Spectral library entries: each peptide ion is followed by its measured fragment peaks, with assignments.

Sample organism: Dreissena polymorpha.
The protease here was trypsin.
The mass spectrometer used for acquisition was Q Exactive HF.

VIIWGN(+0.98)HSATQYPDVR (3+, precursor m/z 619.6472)
(129.102, 19)
(130.065, 5)
(130.086, 2)
(132.081, 2)
(136.076, 19) <immonium Y>
(141.102, 12)
(147.112, 7)
(159.092, 12) <immonium W>
(169.098, 2)
(169.134, 2)
(172.071, 9)
(175.119, 21) <y1+>
(185.165, 61) <a2+>
(187.144, 3)
(197.128, 2)
(199.181, 3)
(212.102, 2)
(213.087, 3) <internal PD>
(213.160, 29) <b2+>
(225.098, 5) <internal HS>
(226.119, 2)
(227.102, 2)
(244.165, 5)
(253.094, 3) <internal N(+0.98)H>
(271.141, 11)
(272.174, 5)
(274.187, 100) <y2+>
(304.959, 2)
(310.115, 3) <internal GN(+0.98)H>
(325.186, 6)
(331.167, 6)
(389.213, 3) <y3+>
(448.783, 2)
(468.197, 5)
(469.240, 3) <y4-NH3+>
(486.270, 14) <y4+>
(496.191, 3) <internal WGN(+0.98)H>
(506.214, 5)
(564.247, 2)
(568.342, 7)
(581.280, 3)
(609.273, 5)
(639.385, 4)
(649.328, 10) <y5+>
(696.303, 5)
(746.399, 6)
(766.347, 5) <y13++>
(777.385, 5) <y6+>
(800.372, 5)
(822.890, 3) <y14++>
(866.450, 5)
(869.476, 4)
(873.453, 2)
(878.445, 12) <y7+>
(879.437, 3) <y15++>
(896.554, 7)
(949.472, 13) <y8+>
(960.490, 5)
(967.594, 4)
(1036.505, 22) <y9+>
(1046.441, 2)
(1173.557, 5) <y10+>
(1258.530, 3)
(1345.603, 6) <y12+>
Estimated probability: 95%